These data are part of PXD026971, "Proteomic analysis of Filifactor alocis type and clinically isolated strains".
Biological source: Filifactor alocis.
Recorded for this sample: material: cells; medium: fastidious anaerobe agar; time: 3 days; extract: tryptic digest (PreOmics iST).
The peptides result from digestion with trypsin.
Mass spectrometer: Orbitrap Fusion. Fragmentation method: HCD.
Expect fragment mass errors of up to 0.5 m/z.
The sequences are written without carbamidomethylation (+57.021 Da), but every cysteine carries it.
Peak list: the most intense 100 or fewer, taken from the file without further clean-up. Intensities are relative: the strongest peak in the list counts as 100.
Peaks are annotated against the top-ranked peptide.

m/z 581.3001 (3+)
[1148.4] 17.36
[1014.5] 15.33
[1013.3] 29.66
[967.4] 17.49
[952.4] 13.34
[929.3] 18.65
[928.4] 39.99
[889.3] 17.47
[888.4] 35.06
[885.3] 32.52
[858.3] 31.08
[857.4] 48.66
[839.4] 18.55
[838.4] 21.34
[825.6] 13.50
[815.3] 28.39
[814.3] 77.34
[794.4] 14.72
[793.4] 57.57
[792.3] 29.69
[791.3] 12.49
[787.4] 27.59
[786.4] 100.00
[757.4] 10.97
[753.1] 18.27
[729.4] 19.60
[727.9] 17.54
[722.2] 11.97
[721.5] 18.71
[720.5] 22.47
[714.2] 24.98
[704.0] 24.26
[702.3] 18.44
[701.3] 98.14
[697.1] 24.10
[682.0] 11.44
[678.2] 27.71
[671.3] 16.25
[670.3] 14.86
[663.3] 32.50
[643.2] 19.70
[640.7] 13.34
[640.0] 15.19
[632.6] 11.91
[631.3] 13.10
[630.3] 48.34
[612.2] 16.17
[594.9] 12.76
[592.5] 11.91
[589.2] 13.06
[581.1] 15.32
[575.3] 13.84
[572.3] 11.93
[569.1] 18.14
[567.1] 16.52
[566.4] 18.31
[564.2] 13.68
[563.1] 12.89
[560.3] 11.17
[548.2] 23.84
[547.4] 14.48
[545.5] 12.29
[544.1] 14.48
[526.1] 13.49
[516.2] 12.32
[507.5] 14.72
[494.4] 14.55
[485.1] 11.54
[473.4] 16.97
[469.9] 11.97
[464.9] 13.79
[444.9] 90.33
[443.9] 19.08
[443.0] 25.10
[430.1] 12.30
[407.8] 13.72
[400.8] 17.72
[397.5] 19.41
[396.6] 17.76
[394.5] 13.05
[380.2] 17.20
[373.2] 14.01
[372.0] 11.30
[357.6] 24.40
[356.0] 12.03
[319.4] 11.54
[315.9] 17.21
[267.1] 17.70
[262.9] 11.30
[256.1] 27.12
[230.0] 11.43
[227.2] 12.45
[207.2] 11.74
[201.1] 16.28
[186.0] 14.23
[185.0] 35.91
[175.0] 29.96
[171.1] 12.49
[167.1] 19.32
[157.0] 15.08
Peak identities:
786.4 → y7
701.3 → b6
814.3 → b7
793.4 → y15++
857.4 → y8
630.3 → y5
928.4 → y9
885.3 → b8
858.3 → y8 isotope
175.0 → y1
1013.3 → b10
815.3 → b7 isotope
678.2 → b13++
787.4 → y7 isotope
256.1 → y2-H2O
443.0 → b8++
643.2 → y12++
729.4 → y6
929.3 → y9 isotope
702.3 → b6 isotope
157.0 → y1-H2O
464.9 → y9++
407.8 → b7++
631.3 → y5 isotope
516.2 → y4
Sequence: RENGDELAAGVNELVR [firm]
Mods: none; Elemental formula: C71H120N24O27; Calculated monoisotopic mass: 1740.8755 Da; Share of listed intensity explained: 40%; Backbone bonds with an ion: 11 of 15; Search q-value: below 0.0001; Source protein: DNA-directed RNA polymerase subunit beta (rpoB, E8RK56)